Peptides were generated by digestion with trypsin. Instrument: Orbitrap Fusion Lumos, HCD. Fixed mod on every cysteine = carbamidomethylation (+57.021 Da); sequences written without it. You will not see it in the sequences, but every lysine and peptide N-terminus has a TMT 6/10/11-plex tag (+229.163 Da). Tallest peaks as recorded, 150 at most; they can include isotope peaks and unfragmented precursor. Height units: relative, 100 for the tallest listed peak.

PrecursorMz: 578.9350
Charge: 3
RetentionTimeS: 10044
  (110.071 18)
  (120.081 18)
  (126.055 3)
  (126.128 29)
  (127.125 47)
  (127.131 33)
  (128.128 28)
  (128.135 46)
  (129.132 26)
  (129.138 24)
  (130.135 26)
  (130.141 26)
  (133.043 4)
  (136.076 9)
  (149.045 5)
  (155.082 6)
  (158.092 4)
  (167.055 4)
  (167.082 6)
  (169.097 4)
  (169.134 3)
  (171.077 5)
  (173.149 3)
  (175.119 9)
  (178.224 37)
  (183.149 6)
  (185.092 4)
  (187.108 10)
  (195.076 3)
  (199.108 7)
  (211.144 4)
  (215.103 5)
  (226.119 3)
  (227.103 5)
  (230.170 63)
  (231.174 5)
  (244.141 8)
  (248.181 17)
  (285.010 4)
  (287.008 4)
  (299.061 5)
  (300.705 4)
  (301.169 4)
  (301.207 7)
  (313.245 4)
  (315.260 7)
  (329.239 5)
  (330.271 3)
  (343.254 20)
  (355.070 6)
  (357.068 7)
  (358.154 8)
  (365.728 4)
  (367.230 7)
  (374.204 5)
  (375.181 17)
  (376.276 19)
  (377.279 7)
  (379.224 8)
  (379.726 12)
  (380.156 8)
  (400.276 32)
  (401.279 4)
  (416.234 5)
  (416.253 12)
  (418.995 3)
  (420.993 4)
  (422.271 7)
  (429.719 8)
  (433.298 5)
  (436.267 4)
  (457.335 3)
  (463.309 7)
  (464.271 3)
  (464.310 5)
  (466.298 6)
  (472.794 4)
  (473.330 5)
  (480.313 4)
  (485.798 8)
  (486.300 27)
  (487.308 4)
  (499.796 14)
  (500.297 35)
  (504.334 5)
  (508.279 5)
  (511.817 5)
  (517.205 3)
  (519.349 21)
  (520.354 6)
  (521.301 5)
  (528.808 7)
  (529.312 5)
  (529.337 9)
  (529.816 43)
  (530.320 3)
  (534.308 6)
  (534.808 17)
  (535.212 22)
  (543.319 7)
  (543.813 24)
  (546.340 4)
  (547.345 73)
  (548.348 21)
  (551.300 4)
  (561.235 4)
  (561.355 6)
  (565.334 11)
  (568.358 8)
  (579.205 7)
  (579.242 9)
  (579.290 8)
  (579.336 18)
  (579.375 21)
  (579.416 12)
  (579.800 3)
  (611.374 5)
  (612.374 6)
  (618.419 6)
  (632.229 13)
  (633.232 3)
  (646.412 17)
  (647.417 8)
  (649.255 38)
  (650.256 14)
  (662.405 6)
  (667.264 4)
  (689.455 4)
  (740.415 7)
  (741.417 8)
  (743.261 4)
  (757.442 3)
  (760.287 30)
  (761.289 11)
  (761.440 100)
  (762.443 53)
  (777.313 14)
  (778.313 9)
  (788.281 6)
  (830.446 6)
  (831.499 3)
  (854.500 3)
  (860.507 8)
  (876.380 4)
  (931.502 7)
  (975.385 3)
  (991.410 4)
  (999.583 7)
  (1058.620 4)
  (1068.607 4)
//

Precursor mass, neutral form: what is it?
Mass (neutral) 1733.783 Da, computed as (m/z − 1.00728) × 3.

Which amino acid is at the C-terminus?
It is arginine (R).

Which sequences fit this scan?
* LGFVDVQNCMS(ph)R | firm

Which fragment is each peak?
175.119 [y1] | 343.254 [b1] | 400.276 [b2] | 547.345 [b3] | 646.412 [b4] | 761.440 [b5] | 860.507 [b6] | 158.092 [y1-NH3] | 244.141 [y2-H3PO4] | 375.181 [y3-H3PO4] | 535.212 [y4-H3PO4] | 649.255 [y5-H3PO4] | 777.313 [y6-H3PO4] | 876.380 [y7-H3PO4] | 991.410 [y8-H3PO4] | 529.337 [b3-H2O] | 315.260 [a1] | 519.349 [a3] | 618.419 [a4] | 120.081 [immonium F] | 133.043 [immonium C(cam)] | 230.170 [tag ion] | 126.128 [reporter] | 127.125 [reporter] | 127.131 [reporter] | 128.128 [reporter] | 128.135 [reporter] | 129.132 [reporter] | 129.138 [reporter] | 130.135 [reporter] | 130.141 [reporter] | 231.174 [tag ion isotope] | 401.279 [b2 isotope] | 520.354 [a3 isotope] | 548.348 [b3 isotope] | 647.417 [b4 isotope] | 650.256 [y5-H3PO4 isotope] | 762.443 [b5 isotope] | 778.313 [y6-H3PO4 isotope]

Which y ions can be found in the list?
y1.

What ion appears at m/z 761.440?
The ion at m/z 761.440 is b5, corresponding to the first 5 residues (LGFVD), charge 1+.

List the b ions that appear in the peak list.
b1, b2, b3, b4, b5 and b6.